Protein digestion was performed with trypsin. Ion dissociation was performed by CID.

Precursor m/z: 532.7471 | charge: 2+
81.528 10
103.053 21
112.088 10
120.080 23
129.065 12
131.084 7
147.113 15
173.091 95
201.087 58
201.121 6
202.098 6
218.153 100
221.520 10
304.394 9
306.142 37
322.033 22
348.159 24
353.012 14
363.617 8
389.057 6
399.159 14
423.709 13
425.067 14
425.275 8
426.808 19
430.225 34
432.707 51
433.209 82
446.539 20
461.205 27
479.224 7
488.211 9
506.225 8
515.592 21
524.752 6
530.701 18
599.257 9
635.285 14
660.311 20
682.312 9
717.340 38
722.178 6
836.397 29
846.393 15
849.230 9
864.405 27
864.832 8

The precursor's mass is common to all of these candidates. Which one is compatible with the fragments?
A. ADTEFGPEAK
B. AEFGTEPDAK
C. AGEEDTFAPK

AEFGTEPDAK, listed as B.

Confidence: very strong, 99%
Explained peaks:
120.080: Imm-F
147.113: y1
173.091: a2
201.087: b2
201.121: y2-NH3
218.153: y2
306.142: FGT internal
348.159: b3
423.709: y8-H2O^2
430.225: y4
432.707: y8^2
488.211: b5-H2O
506.225: b5
660.311: y6
717.340: y7
846.393: y8-H2O
864.405: y8